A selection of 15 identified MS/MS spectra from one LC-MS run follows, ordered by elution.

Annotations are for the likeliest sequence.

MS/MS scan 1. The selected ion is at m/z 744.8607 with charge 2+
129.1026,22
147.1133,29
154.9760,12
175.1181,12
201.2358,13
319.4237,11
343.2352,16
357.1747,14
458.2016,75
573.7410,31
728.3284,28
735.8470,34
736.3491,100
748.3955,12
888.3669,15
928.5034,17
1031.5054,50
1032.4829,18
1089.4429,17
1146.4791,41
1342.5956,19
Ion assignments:
129.1026,y1-H2O
147.1133,y1
343.2352,y3
458.2016,b4
573.7410,b11 2+
735.8470,prec-H2O 2+
736.3491,prec-NH3 2+
748.3955,y7
888.3669,b8
1031.5054,y10
1089.4429,b10
1146.4791,b11
1342.5956,b13
Best hit: RGEDGPEFSNGPVK (0.90)
Modifications: none
Stretches of unproven order: R1-D4, G5-E7, S9-N10, P12-V13

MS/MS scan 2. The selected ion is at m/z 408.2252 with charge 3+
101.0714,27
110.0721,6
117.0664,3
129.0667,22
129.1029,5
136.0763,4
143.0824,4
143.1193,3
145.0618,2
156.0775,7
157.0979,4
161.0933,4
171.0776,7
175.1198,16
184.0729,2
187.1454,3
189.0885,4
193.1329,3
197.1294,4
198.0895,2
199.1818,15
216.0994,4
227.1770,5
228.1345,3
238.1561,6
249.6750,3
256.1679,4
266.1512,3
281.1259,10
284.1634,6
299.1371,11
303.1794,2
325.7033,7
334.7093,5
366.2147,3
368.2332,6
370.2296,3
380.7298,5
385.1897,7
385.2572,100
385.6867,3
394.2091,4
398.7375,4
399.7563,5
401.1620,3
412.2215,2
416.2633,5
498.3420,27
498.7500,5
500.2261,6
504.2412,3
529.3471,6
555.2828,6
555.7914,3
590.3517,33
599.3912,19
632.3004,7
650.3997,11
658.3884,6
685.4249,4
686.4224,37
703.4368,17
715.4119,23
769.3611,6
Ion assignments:
101.0714,imm(Q)
110.0721,imm(H)
175.1198,y1
199.1818,a2
227.1770,b2
385.1897,y6 2+
498.7500,y8 2+
504.2412,y4
555.2828,y9 2+
632.3004,y5
769.3611,y6
Best hit: ILNLHQEAER (0.90)
Modifications: none
Stretches of unproven order: N3-L4, E7-E9
Probably mixed in: VGELIQR (2+), giving b2 157.0979, y2 303.1794, y3 416.2633, y4 529.3471, y5 658.3884, y6 715.4119

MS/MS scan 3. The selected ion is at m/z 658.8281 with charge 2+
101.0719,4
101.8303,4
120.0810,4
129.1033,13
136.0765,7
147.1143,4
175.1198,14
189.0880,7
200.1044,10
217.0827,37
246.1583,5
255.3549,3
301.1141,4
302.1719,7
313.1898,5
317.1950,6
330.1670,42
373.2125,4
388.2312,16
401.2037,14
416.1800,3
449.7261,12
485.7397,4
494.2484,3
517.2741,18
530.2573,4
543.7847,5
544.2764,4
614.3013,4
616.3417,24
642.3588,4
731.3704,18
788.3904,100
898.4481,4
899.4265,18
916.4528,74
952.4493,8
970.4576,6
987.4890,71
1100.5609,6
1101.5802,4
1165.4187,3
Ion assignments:
101.0719,imm(Q)
175.1198,y1
189.0880,a2
200.1044,AQ internal
217.0827,b2
246.1583,y2
301.1141,QGD internal
302.1719,a3
313.1898,IAQ internal
317.1950,y3
330.1670,b3
373.2125,a4
388.2312,y4
401.2037,b4
449.7261,y9-H2O 2+
485.7397,y10-NH3 2+
494.2484,y10 2+
517.2741,y5
616.3417,y6
731.3704,y7
788.3904,y8
898.4481,y9-H2O
899.4265,y9-NH3
916.4528,y9
970.4576,y10-NH3
987.4890,y10
Best hit: TDIAQGDVEAAAR (0.99)
Modifications: none
Stretches of unproven order: T1-D2

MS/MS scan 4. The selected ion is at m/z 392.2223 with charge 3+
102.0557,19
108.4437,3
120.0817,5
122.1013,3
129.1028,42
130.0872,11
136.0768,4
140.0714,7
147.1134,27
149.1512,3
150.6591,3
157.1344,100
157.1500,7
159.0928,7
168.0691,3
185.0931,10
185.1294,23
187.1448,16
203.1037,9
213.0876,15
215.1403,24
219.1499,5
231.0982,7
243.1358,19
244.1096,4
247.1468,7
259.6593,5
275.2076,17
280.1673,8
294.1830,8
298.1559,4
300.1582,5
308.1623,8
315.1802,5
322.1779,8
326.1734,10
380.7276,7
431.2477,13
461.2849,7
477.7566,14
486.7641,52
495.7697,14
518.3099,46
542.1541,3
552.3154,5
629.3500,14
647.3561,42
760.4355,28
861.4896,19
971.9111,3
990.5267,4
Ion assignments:
102.0557,imm(E)
129.1028,y1-H2O
130.0872,y1-NH3
147.1134,y1
157.1344,a2
159.0928,imm(W)
185.1294,b2
187.1448,TL-CO internal
203.1037,ET-CO internal
213.0876,ET-H2O internal
215.1403,TL internal
231.0982,ET internal
243.1358,LE internal
244.1096,GW internal
259.6593,y4 2+
275.2076,y2
300.1582,LEG internal
315.1802,y5-H2O 2+
380.7276,y6 2+
431.2477,y7 2+
461.2849,y3
486.7641,y8-H2O 2+
495.7697,y8 2+
518.3099,y4
552.3154,y9 2+
629.3500,y5-H2O
647.3561,y5
760.4355,y6
861.4896,y7
990.5267,y8
Best hit: ALETLEGWKK (0.99)
Modifications: none
Stretches of unproven order: none

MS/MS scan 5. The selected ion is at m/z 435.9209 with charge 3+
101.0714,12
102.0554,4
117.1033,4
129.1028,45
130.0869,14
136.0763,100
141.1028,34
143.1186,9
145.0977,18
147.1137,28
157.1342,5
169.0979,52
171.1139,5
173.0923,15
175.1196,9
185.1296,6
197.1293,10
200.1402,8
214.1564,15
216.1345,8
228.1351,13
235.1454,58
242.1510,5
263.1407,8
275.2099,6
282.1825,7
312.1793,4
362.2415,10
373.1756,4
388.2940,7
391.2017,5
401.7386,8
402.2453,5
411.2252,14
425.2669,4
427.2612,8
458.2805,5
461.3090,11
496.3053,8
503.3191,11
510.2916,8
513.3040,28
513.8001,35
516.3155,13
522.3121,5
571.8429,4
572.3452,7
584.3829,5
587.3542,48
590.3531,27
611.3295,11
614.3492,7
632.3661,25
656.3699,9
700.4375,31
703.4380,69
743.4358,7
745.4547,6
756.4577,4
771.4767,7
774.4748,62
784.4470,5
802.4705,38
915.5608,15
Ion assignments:
101.0714,imm(Q)
102.0554,imm(E)
129.1028,y1-H2O
130.0869,y1-NH3
136.0763,imm(Y)
147.1137,y1
235.1454,a2
263.1407,b2
373.1756,EDK internal
388.2940,y3
391.2017,b3
401.7386,y7 2+
458.2805,y8 2+
503.3191,y4
513.3040,y9-H2O 2+
513.8001,y9-NH3 2+
522.3121,y9 2+
571.8429,y10 2+
614.3492,y5-H2O
632.3661,y5
745.4547,y6
802.4705,y7
915.5608,y8
Best hit: YVQLGLEDKIK (0.99)
Modifications: none
Stretches of unproven order: K9-I10

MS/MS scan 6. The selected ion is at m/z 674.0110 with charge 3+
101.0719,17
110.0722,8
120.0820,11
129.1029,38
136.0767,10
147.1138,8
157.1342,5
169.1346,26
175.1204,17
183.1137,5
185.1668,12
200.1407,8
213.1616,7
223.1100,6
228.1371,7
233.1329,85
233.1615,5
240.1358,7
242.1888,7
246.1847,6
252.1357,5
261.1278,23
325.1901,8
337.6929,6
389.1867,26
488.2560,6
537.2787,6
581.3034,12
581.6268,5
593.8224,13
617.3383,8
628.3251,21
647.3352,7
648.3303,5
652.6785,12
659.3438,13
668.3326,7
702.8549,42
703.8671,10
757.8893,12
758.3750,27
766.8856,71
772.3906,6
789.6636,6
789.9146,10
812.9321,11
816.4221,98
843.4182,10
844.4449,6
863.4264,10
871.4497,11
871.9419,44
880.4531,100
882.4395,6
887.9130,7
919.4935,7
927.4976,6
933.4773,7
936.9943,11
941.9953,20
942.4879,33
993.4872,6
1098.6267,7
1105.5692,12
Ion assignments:
101.0719,imm(Q)
175.1204,y1
200.1407,QV-CO internal
228.1371,QV internal
233.1329,a2
261.1278,b2
325.1901,b3-CH4SO
337.6929,y6 2+
389.1867,b3
488.2560,b4
537.2787,y10 2+
593.8224,y11 2+
652.6785,prec-CH4SO 3+
659.3438,y12 2+
668.3326,prec-NH3 3+
702.8549,y13 2+
757.8893,y14-H2O 2+
758.3750,y14-NH3 2+
766.8856,y14 2+
816.4221,y15 2+
843.4182,y8-NH3
871.4497,y16-H2O 2+
871.9419,y16-NH3 2+
880.4531,y16 2+
936.9943,y17 2+
942.4879,y9-NH3
Best hit: M[+15.9949]IQVQSMLNVADNTGARR (0.99)
Modifications: oxidation on M1
Stretches of unproven order: N9-D12, N13-R17

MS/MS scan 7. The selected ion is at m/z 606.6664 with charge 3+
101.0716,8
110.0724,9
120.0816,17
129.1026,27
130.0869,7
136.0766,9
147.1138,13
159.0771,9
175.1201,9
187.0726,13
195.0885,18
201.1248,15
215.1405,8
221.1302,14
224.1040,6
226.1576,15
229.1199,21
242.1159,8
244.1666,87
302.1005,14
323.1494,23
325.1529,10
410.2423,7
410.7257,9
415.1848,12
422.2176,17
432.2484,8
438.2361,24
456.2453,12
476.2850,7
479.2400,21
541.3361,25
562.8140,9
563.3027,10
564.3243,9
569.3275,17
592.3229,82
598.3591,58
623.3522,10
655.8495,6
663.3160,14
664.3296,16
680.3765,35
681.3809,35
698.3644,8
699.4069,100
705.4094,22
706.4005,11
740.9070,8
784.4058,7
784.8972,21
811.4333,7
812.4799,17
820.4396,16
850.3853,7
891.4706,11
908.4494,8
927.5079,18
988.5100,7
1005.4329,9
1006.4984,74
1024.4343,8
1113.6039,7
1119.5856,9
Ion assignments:
101.0716,imm(Q)
110.0724,imm(H)
129.1026,y1-H2O
130.0869,y1-NH3
147.1138,y1
159.0771,TG internal
187.0726,DA internal
195.0885,b2
201.1248,SI internal
215.1405,IT internal
224.1040,GPS-H2O internal
226.1576,y2-H2O
229.1199,LD internal
242.1159,GPS internal
244.1666,y2
302.1005,DAD internal
323.1494,b3
410.7257,b8 2+
415.1848,LDAD internal
422.2176,b4
479.2400,b5
541.3361,y5
564.3243,a6
592.3229,b6
598.3591,y6
699.4069,y7
705.4094,b7
820.4396,b8
891.4706,b9
927.5079,y9
1006.4984,b10
1119.5856,b11
Best hit: GHQVGILDADITGPSIPK (0.99)
Modifications: none
Stretches of unproven order: G1-H2, P14-I16

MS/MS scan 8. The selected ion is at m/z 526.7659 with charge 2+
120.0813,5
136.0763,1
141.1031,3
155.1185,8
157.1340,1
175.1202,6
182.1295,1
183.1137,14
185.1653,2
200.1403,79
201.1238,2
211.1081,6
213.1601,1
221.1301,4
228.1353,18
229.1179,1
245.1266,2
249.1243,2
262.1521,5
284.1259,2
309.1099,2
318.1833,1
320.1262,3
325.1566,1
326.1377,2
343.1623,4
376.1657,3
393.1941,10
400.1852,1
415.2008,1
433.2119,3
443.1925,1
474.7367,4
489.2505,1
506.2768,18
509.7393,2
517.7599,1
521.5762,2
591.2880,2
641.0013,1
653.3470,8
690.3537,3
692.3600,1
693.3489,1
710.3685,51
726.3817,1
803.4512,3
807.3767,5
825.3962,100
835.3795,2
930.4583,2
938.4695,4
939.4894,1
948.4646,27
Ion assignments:
120.0813,imm(F)
175.1202,y1
200.1403,a2
201.1238,LD-CO internal
211.1081,b2-NH3
228.1353,b2
229.1179,LD internal
245.1266,y2-NH3
262.1521,y2
318.1833,GFL internal
320.1262,DGF internal
325.1566,b3-H2O
326.1377,b3-NH3
343.1623,b3
376.1657,y3-NH3
393.1941,y3
400.1852,b4
433.2119,LDGF internal
489.2505,y4-NH3
506.2768,y4
517.7599,prec-H2O 2+
653.3470,y5
692.3600,y6-H2O
693.3489,y6-NH3
710.3685,y6
807.3767,y7-H2O
825.3962,y7
Best hit: NLDGFLMSR (0.99)
Modifications: none
Stretches of unproven order: N1-L2

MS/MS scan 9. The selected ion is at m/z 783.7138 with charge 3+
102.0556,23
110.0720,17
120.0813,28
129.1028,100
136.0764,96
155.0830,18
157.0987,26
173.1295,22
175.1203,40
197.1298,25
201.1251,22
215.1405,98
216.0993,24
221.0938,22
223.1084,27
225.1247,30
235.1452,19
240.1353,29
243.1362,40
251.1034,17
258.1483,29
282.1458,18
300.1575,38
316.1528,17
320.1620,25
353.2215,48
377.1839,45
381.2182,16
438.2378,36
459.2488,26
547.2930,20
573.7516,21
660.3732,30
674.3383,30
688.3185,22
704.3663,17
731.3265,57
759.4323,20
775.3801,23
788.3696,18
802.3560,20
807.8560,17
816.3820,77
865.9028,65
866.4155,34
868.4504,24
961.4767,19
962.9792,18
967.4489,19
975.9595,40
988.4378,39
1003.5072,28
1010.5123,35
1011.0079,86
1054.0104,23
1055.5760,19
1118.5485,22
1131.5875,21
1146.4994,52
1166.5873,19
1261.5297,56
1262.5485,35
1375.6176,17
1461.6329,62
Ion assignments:
102.0556,a1
110.0720,imm(H)
120.0813,imm(F)
129.1028,GV-CO internal
136.0764,imm(Y)
157.0987,GV internal
173.1295,IS-CO internal
175.1203,y1
201.1251,IS internal
215.1405,a2
216.0993,GTG internal
221.0938,GY internal
225.1247,b2-H2O
240.1353,GIS-H2O internal
243.1362,b2
258.1483,GIS internal
282.1458,b3-H2O
300.1575,b3
316.1528,SLD internal
320.1620,VGY internal
377.1839,GVGY internal
381.2182,b4-H2O
438.2378,b5-H2O
459.2488,y3
573.7516,y10 2+
688.3185,y5
731.3265,y13 2+
802.3560,y6
807.8560,y15-NH3 2+
816.3820,y15 2+
865.9028,y16 2+
967.4489,y18-NH3 2+
975.9595,y18 2+
988.4378,y8
1054.0104,y20 2+
1146.4994,y10
1261.5297,y11
1461.6329,y13
Best hit: EIGVGYVGISLDGTGENNDHFR (0.99)
Modifications: none
Stretches of unproven order: E1-I2, G5-Y6, G8-I9, S10-L11, G13-T14, G15-E16, N18-D19, H20-F21

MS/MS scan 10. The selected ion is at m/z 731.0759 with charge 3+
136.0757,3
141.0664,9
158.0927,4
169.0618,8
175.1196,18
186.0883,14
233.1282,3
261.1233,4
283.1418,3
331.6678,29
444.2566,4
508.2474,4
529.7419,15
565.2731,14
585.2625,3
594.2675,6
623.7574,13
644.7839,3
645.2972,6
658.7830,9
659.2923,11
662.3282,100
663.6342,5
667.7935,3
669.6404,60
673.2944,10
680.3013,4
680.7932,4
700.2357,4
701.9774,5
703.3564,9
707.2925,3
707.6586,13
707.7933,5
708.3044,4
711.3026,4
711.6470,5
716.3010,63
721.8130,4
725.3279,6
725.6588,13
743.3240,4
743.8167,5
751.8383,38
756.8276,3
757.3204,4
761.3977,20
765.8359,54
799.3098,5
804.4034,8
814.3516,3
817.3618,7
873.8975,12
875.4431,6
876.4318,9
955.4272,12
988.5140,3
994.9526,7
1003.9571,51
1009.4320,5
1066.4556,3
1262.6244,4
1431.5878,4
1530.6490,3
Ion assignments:
158.0927,y1-NH3
175.1196,y1
444.2566,y4
703.3564,y7
804.4034,y8
875.4431,y9
Best hit: LMKEKFDLVVLATGMAPATR (0.90)
Modifications: none
Stretches of unproven order: L1-L11, G14-A16, P17-T19

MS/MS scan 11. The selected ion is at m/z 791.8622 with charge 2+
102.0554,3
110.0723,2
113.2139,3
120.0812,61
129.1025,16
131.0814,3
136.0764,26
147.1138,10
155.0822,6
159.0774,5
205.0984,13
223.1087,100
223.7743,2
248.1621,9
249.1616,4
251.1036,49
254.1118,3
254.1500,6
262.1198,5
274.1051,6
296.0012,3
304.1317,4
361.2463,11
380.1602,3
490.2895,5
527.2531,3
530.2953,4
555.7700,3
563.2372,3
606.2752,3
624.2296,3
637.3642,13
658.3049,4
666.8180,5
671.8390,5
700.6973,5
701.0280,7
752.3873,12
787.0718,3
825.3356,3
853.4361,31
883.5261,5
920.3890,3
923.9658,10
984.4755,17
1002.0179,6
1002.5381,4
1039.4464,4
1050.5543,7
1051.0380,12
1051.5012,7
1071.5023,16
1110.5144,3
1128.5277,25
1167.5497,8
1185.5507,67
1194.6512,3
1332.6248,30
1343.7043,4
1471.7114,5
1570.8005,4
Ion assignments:
102.0554,imm(E)
120.0812,imm(F)
129.1025,y1-H2O
136.0764,imm(Y)
147.1138,y1
205.0984,FG internal
223.1087,a2
248.1621,y2
251.1036,b2
262.1198,FGG internal
361.2463,y3
380.1602,b3-H2O
490.2895,y4
527.2531,y9-H2O 2+
637.3642,y5
658.3049,y12-NH3 2+
666.8180,y12 2+
752.3873,y6
853.4361,y7
984.4755,y8
1071.5023,y9
1110.5144,y10-H2O
1128.5277,y10
1167.5497,y11-H2O
1185.5507,y11
1332.6248,y12
Best hit: SYFGGSMTDFELTK (0.99)
Modifications: none
Stretches of unproven order: S1-Y2

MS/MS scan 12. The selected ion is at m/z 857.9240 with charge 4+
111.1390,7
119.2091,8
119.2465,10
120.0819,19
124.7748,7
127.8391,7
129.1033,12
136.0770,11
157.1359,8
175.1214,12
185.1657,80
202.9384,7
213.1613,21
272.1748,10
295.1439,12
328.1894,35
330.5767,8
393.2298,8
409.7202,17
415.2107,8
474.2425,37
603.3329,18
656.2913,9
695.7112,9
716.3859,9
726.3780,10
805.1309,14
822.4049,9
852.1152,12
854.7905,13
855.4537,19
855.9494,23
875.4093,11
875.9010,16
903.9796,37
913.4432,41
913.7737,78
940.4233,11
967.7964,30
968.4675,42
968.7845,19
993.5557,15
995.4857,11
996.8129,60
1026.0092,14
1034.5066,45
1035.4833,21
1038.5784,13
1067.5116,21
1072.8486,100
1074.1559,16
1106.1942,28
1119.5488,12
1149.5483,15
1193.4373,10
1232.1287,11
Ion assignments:
120.0819,imm(F)
136.0770,imm(Y)
175.1214,y1
185.1657,a2
213.1613,b2
328.1894,b3
393.2298,y3
409.7202,y7 2+
474.2425,y8 2+
875.4093,y14 2+
913.4432,y23 3+
913.7737,y23 3+ isotope
967.7964,y24 3+
996.8129,y25 3+
1034.5066,y26 3+
1038.5784,b9
1072.8486,y27 3+
Best hit: LVDLSYPLHRDAAVEFYTFEDEPGRDAFR (0.90)
Modifications: none
Stretches of unproven order: L1-V2, P7-H9, R10-E15, F16-D21, P23-D26, A27-F28

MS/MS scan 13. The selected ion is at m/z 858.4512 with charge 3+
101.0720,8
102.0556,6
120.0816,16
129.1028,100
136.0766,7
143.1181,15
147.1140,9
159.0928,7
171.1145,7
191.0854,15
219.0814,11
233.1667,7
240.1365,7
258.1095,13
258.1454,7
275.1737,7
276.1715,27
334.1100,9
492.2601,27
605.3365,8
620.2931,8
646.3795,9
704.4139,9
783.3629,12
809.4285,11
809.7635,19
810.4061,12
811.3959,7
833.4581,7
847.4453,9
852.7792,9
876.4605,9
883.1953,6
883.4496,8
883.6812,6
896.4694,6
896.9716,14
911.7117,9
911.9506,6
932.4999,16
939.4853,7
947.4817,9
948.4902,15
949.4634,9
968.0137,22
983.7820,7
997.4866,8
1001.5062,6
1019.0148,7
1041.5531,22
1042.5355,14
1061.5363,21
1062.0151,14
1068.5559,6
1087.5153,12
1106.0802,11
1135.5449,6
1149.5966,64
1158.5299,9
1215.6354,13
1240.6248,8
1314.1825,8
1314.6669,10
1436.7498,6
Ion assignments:
101.0720,imm(Q)
102.0556,imm(E)
120.0816,imm(F)
129.1028,y1-H2O
136.0766,imm(Y)
147.1140,y1
258.1454,y2-NH3
275.1737,y2
276.1715,b2
620.2931,y5
783.3629,y6
809.4285,y21 3+
809.7635,y21 3+ isotope
847.4453,y14 2+
852.7792,prec-NH3 3+
896.9716,y15 2+
932.4999,y16 2+
968.0137,y17 2+
997.4866,y8
1041.5531,y18 2+
1106.0802,y19 2+
1149.5966,y20 2+
Best hit: FKSEFAAVVDRVQVTIYTDEQK (0.99)
Modifications: none
Stretches of unproven order: V9-V14, T15-I16, T18-E20

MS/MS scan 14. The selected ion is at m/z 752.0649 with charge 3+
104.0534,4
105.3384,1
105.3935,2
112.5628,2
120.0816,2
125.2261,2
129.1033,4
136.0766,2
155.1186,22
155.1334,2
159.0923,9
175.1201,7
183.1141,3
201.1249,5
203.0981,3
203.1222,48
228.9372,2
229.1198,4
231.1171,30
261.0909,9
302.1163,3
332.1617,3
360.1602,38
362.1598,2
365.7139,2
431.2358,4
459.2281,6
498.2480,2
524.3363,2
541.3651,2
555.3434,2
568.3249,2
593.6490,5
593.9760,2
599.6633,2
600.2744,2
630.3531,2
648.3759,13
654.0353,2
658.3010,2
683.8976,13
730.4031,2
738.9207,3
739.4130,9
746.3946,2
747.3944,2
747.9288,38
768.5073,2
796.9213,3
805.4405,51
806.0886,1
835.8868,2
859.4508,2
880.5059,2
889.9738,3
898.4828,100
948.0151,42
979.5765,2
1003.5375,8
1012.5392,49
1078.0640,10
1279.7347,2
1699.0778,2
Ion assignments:
104.0534,imm(M)
159.0923,imm(W)
175.1201,y1
201.1249,EV-CO internal
203.1222,a2
229.1198,EV internal
231.1171,b2
261.0909,ME internal
302.1163,WD internal
332.1617,a3
360.1602,b3
431.2358,a4
459.2281,b4
524.3363,y4-NH3
541.3651,y4
555.3434,y9 2+
648.3759,y11 2+
683.8976,y12 2+
738.9207,y13-H2O 2+
739.4130,y13-NH3 2+
746.3946,prec-NH3 3+
747.9288,y13 2+
796.9213,y14-NH3 2+
805.4405,y14 2+
880.5059,y7-NH3
889.9738,y15-NH3 2+
898.4828,y15 2+
948.0151,y16 2+
979.5765,y8-NH3
1003.5375,y17-H2O 2+
1012.5392,y17 2+
1078.0640,y18 2+
Best hit: VMEVWDQAGEIVENLPIRR (0.99)
Modifications: none
Stretches of unproven order: G9-E10, I11-L15, P16-R18

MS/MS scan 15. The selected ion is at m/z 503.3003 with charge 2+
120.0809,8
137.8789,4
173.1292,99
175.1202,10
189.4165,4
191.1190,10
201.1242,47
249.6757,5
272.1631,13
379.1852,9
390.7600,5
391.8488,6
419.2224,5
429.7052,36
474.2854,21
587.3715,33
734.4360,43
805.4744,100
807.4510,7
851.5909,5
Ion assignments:
120.0809,imm(F)
173.1292,a2
175.1202,y1
201.1242,b2
272.1631,b3
474.2854,y3
587.3715,y4
734.4360,y5
805.4744,y6
Best hit: SLAFLWLR (0.99)
Modifications: none
Stretches of unproven order: S1-L2, W6-L7

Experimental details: Sample species: Desulfofundulus sp. TPOSR. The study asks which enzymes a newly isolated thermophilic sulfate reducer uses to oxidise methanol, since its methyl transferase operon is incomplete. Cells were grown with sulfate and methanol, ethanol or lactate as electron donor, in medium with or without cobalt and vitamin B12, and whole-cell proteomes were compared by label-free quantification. Sample conditions: strain: TPOSR (DSM 110707); genome: GCF_011393055.1; material: cells; treatment: lactate (20 mM) as electron donor; time: mid-exponential phase. Protein digestion was performed with trypsin. Instrument: Orbitrap Exploris 480, HCD.